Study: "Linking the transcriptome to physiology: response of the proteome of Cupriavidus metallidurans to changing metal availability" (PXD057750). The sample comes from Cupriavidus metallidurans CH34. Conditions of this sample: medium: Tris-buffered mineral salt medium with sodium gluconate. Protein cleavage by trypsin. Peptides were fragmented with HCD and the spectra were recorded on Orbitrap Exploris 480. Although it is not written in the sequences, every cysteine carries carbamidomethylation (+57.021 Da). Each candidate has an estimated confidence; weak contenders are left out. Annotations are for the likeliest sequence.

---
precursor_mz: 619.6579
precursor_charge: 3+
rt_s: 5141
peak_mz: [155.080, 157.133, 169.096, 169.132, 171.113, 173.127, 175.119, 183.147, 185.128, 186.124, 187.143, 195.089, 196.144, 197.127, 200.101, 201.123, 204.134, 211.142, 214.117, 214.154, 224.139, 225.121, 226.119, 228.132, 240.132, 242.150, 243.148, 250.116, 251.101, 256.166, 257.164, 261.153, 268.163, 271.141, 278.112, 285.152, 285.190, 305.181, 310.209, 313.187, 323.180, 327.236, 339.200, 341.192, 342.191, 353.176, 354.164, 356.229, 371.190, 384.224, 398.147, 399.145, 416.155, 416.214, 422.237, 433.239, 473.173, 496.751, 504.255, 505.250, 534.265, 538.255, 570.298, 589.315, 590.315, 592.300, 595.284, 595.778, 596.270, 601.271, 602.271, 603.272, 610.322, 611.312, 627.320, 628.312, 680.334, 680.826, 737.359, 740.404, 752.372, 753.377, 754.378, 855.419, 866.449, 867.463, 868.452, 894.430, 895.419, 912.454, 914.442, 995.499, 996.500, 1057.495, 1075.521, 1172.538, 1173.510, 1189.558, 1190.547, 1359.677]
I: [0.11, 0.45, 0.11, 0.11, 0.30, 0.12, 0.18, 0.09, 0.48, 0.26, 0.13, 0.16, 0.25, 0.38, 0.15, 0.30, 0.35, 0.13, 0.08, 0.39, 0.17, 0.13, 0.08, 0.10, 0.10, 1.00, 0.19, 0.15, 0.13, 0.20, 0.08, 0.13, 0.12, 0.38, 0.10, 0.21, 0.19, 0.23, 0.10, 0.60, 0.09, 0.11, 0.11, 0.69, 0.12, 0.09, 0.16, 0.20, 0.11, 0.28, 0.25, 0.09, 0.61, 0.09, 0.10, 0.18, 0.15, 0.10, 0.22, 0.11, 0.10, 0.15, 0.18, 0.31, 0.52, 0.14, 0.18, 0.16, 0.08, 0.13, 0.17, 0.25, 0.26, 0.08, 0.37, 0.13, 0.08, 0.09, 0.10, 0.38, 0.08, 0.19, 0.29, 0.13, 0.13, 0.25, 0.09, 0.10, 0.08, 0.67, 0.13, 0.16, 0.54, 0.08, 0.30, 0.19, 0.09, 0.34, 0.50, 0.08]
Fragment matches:
  204.134 y2 +GK
  305.181 y3 +T
  433.239 y4 +Q
  570.298 y5 +H
  627.320 y6 +G
  740.404 y7 +L
  912.454 y9 +GD
  1075.521 y10 +Y
  1189.558 y11 +N
  595.284 y11^2
  680.334 y13^2 +GI
  242.150 b3 +GAI
  313.187 b4 +A
  384.224 b5 +A
  186.124 y2-H2O
  416.214 y4-NH3
  895.419 y9-NH3
  1057.495 y10-H2O
  1172.538 y11-NH3
  224.139 b3-H2O
  214.154 a3
  285.190 a4
  356.229 a5
  256.166 int AIA
Proposed peptide: GAIAALGINYGDLGHQTGK as its M+1 isotope (prob. 50%); else GAIAALGIN[Deamidated]YGDLGHQTGK (prob. 35%)
Either deamidation, or the instrument picked a heavier isotope.
From protein: ABC transporter, periplasmic substrate-binding protein (Rmet_1211, Q1LP29) | Neutral mass: 1855.952 Da (M+1 peak)